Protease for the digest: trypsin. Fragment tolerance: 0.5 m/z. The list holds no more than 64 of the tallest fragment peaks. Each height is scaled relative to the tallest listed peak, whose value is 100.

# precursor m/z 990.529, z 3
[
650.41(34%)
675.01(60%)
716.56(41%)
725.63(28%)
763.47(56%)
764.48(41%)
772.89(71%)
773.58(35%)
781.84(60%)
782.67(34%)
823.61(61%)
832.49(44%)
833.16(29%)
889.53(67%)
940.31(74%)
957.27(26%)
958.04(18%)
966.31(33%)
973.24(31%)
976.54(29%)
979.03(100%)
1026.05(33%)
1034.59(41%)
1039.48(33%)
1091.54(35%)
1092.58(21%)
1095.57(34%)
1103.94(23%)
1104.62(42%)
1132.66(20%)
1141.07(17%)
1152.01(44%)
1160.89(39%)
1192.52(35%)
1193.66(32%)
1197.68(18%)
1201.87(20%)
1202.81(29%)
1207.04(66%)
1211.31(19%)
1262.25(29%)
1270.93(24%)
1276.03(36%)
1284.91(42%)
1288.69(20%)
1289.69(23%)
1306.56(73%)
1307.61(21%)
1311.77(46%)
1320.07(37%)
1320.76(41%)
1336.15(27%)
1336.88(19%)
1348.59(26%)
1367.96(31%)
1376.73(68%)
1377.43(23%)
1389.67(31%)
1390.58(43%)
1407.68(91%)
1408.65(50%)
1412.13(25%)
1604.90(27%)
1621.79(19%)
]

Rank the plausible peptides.
1. LGQMQMNVHPLVTITNTDNVLTFAIAK [confident]

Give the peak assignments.
  650.41 y_6
  763.47 y_7
  976.54 y_9
  1091.54 y_10
  1192.52 y_11
  1306.56 y_12
  1407.68 y_13
  1621.79 y_15
  966.31 y_18++
  1034.59 y_19++
  1141.07 y_21++
  1207.04 y_22++
  1270.93 y_23++
  1336.15 y_24++
  1039.48 b_9
  1348.59 b_12
  675.01 b_12++
  725.63 b_13++
  781.84 b_14++
  832.49 b_15++
  889.53 b_16++
  940.31 b_17++
  1103.94 b_20++
  1160.89 b_21++
  1211.31 b_22++
  1284.91 b_23++
  1320.07 b_24++
  1376.73 b_25++
  1412.13 b_26++
  1288.69 y_12-H2O
  1289.69 y_12-NH3
  1604.90 y_15-NH3
  1197.68 y_22-H2O++
  1092.58 y_10 iso1
  1193.66 y_11 iso1
  1307.61 y_12 iso1
  1408.65 y_13 iso1

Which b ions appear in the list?
b9, b12, b13, b14, b15, b16, b17, b20, b21, b22, b23, b24, b25 and b26.

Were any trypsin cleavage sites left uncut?
Zero.

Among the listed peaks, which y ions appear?
y6, y7, y9, y10, y11, y12, y13, y15, y18, y19, y21, y22, y23 and y24.

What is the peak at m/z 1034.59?
The ion observed at m/z 1034.59 is y_19++. It represents the last 19 residues (HPLVTITNTDNVLTFAIAK), charge 2+.